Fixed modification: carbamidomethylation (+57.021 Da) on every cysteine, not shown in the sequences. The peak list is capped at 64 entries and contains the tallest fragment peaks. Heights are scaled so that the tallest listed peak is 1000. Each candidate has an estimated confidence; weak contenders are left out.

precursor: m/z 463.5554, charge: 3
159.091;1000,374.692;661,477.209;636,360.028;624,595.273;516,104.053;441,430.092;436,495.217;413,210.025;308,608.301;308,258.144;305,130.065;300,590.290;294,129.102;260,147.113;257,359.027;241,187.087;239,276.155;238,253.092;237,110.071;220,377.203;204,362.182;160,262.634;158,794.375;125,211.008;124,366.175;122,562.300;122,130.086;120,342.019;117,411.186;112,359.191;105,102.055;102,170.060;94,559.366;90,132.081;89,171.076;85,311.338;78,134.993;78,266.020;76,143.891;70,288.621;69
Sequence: EIHDLWMSTEK, 99%
Modifications: none | Bonds covered: 6 of 10 | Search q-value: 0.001 | Species: Trypanosoma cruzi | Precursor neutral mass: 1387.644 Da | Order taken from the database: E1-D4, M7-S8
Fragment annotation: 147.113 = y1 +K | 276.155 = y2 +E | 377.203 = y3 +T | 595.273 = y5 +MS | 495.217 = b4 | 608.301 = b5 +L | 794.375 = b6 +W | 129.102 = y1-H2O | 130.086 = y1-NH3 | 258.144 = y2-H2O | 359.191 = y3-H2O | 362.182 = b3-H2O | 477.209 = b4-H2O | 590.290 = b5-H2O | 102.055 = a1 | 253.092 = internal HD | 366.175 = internal IHD | 104.053 = imm(M) | 110.071 = imm(H) | 159.091 = imm(W)

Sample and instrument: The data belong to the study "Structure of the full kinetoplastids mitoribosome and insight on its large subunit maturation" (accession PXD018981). The study covers Leishmania tarentolae and Trypanosoma cruzi cruzi. Digestion was done with trypsin. MS instrument: Q Exactive.